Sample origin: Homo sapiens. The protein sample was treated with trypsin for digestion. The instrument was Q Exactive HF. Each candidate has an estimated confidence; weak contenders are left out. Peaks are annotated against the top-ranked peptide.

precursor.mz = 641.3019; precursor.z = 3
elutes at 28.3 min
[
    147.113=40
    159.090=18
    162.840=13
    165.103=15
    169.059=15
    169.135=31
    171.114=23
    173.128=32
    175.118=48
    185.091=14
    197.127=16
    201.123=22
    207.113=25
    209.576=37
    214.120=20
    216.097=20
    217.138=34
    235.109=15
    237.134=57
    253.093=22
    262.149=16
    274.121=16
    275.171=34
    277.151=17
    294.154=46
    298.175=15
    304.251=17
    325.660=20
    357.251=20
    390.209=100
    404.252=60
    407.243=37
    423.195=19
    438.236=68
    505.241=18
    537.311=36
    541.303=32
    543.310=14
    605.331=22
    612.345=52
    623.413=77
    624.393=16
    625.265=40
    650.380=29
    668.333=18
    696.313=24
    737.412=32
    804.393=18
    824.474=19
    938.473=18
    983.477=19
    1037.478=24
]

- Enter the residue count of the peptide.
  It has 17 residues.

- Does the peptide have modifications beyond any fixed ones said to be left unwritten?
  The answer is yes: carbamidomethylation on C5 and carbamidomethylation on C8.

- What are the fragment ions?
  - y1, 147.113
- y3, 275.171
- y4, 438.236
- y5, 537.311
- y6, 650.380
- y7, 737.412
- b4, 423.195
- b6, 696.313
- y2-NH3, 201.123

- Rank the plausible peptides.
  DGIHC(cam)LQC(cam)NSSLVYGAK - 0.99

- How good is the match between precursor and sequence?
  The calculated value is m/z 641.3013, and the resulting error is +0.9 ppm.